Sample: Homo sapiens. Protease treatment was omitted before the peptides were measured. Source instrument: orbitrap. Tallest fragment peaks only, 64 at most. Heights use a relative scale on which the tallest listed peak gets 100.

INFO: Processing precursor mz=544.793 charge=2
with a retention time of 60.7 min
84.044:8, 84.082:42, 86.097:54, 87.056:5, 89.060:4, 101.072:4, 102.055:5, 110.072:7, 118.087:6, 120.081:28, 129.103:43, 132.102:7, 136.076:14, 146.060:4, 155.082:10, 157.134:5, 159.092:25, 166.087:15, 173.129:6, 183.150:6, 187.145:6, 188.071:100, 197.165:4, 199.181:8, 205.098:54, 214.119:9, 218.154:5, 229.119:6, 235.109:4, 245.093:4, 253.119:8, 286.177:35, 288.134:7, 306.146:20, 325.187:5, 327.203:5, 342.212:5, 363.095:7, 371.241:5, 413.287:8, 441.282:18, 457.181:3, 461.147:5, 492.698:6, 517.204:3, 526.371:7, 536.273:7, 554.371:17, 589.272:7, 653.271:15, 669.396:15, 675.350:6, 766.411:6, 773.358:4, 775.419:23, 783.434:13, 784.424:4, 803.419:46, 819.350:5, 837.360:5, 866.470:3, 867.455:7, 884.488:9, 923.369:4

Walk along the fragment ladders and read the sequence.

With a charge of 2+, the precursor at m/z 544.793 amounts to 1087.571 Da as a neutral molecule.

b series from the N-terminal end, starting value H+ (1.007):
b ion 342.212: +341.205 = a stretch of undetermined residues
b ion 441.282: +99.070 = V
b ion 554.371: +113.089 = L/I
b ion 669.396: +115.025 = D
b ion 783.434: +114.038 = N
b ion 884.488: +101.054 = T
From the last b ion to the whole peptide (MH+, less water): 186.08 = W

These steps get as far as [gap 341.205]VLDNTW, leaving the gaps open. Any L could be I.

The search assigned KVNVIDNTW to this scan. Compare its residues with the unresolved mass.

341.205 Da is KVN, whose residues add up to 341.206.
Total: 1087.566 Da calculated, 1087.571 Da from the precursor.

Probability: 99%
Peak assignments: y1 at 205.098; y2 at 306.146; b3 at 342.212; b4 at 441.282; b5 at 554.371; b6 at 669.396; b7 at 783.434; b8 at 884.488; y2-H2O at 288.134; y4-H2O at 517.204; b3-NH3 at 325.187; b7-NH3 at 766.411; b8-H2O at 866.470; b8-NH3 at 867.455; a4 at 413.287; a5 at 526.371; precursor-NH3 2+ at 536.273; int NVI at 327.203; imm K-NH3 at 84.082; imm L/I at 86.097; imm N at 87.056; imm W at 159.092